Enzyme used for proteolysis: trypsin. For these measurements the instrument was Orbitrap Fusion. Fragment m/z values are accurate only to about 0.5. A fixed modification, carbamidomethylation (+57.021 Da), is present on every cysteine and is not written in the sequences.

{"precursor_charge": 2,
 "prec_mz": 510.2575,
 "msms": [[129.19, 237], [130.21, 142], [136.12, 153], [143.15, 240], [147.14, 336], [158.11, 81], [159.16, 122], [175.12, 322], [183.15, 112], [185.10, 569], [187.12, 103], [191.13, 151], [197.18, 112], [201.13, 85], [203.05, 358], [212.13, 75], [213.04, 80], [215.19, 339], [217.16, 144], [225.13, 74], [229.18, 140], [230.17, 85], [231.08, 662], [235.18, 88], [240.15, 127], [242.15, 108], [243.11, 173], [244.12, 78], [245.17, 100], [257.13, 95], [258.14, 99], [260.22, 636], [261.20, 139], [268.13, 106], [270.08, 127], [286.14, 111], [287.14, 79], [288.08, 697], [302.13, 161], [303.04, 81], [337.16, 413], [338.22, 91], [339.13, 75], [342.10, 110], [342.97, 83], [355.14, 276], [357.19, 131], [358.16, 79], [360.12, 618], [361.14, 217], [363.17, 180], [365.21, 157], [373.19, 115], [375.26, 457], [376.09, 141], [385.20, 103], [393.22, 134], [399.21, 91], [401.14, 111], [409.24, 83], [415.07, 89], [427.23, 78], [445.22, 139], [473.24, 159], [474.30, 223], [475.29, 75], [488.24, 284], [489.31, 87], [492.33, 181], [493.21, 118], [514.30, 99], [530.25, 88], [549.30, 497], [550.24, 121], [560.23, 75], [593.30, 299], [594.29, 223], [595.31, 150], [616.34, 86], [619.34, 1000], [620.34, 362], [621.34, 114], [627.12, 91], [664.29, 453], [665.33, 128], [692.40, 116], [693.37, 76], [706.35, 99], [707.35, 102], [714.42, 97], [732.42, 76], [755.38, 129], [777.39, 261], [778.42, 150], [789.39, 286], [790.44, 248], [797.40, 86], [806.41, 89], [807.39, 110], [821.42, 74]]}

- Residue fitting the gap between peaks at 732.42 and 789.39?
  The two peaks differ by 56.97; this matches glycine (G), residue mass 57.02.

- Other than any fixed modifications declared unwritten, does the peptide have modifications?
  No, none.

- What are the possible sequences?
  DDGIMIDLK - 99%

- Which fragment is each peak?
  147.14,y1
260.22,y2
375.26,y3
488.24,y4
619.34,y5
732.42,y6
789.39,y7
231.08,b2
288.08,b3
401.14,b4
242.15,y2-H2O
357.19,y3-H2O
714.42,y6-H2O
213.04,b2-H2O
270.08,b3-H2O
203.05,a2
376.09,y3 13C
489.31,y4 13C
620.34,y5 13C